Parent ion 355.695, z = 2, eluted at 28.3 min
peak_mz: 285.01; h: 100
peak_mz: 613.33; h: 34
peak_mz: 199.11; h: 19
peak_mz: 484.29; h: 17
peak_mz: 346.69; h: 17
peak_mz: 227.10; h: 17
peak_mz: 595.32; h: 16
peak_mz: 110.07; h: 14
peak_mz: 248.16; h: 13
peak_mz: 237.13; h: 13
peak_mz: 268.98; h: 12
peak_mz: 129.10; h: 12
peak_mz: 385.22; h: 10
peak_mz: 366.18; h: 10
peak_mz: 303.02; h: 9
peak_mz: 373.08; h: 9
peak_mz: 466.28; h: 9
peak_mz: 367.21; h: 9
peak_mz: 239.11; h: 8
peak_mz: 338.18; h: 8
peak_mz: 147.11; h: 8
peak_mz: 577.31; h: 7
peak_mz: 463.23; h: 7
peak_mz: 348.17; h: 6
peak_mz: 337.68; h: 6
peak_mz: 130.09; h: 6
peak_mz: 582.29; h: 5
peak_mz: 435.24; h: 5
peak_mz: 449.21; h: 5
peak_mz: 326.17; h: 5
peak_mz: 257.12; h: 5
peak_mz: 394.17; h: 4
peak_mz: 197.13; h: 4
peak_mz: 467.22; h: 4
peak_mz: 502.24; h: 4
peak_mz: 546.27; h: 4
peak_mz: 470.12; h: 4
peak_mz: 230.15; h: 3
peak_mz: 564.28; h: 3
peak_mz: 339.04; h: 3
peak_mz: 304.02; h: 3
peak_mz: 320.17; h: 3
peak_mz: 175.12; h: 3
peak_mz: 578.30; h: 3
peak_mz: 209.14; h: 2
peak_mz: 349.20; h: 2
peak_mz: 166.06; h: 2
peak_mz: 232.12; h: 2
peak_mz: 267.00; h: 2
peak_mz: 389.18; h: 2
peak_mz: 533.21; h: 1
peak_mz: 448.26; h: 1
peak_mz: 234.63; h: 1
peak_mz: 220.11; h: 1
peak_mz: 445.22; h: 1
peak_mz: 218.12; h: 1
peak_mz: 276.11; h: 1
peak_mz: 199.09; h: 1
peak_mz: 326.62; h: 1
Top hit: PEVHTK, probability 0.98
Modifications: none
Chemical formula: C31H51N9O10
Theoretical neutral mass: 709.3759 Da
Explained intensity: 58%
Cleavages seen: 5 of 5
Neutral mass: 709.375 Da
Stretches of unproven order: none
Identified fragments: {"110.07": "immonium H", "129.10": "y1-H2O", "130.09": "y1-NH3", "147.11": "y1", "199.11": "a2", "209.14": "VH-CO internal", "227.10": "b2", "230.15": "y2-H2O", "232.12": "b4(2+)", "237.13": "VH internal", "239.11": "HT internal", "248.16": "y2", "320.17": "VHT-H2O internal", "326.17": "b3", "338.18": "VHT internal", "346.69": "precursor-H2O(2+)", "348.17": "EVH-H2O internal", "366.18": "EVH internal", "367.21": "y3-H2O", "385.22": "y3", "435.24": "a4", "445.22": "b4-H2O", "463.23": "b4", "466.28": "y4-H2O", "467.22": "EVHT internal", "484.29": "y4", "546.27": "b5-H2O", "564.28": "b5", "595.32": "y5-H2O", "613.33": "y5"}

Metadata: Species of origin: Homo sapiens. The protein sample was treated with trypsin for digestion. The experiment used HCD for fragmentation.